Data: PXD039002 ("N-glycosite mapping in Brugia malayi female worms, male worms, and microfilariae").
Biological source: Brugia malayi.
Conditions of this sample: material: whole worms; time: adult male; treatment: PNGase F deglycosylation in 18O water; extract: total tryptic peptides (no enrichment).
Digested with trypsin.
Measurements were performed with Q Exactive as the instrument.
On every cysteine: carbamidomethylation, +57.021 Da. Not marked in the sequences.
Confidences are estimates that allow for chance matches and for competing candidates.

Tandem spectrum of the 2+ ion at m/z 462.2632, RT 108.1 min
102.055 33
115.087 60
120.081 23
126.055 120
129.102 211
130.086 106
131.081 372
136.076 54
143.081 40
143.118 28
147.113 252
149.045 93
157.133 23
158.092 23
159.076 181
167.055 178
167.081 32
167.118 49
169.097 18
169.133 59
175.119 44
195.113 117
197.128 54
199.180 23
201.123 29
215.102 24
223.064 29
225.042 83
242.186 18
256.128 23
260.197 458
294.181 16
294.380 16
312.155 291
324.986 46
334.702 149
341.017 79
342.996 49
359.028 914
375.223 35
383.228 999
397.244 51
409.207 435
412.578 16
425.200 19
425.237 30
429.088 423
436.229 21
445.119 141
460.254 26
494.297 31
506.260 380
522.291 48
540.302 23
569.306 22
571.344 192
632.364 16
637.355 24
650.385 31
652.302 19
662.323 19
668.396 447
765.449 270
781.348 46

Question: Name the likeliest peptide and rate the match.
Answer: SAPPPVDIK
Estimated confidence: almost certain
Not ruled out: -

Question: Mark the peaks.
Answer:
  129.102 y1-H2O
  130.086 y1-NH3
  131.081 a2
  147.113 y1
  159.076 b2
  167.118 int PP-CO
  169.097 int AP
  169.133 int PV-CO
  195.113 int PP
  197.128 int PV
  215.102 int VD
  242.186 y2-H2O
  256.128 b3
  260.197 y2
  294.181 int PPV
  312.155 int PVD
  334.702 y6(2+)
  375.223 y3
  383.228 y7(2+)
  409.207 int PPVD
  425.237 int PVDI
  506.260 int PPPVD
  522.291 int PPVDI
  571.344 y5
  650.385 y6-H2O
  668.396 y6
  765.449 y7

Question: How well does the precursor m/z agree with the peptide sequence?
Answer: theoretical_mz=462.2635; error=-0.6 ppm.

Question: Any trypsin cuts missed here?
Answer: None.

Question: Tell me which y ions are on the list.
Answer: y1, y2, y3, y5, y6 and y7.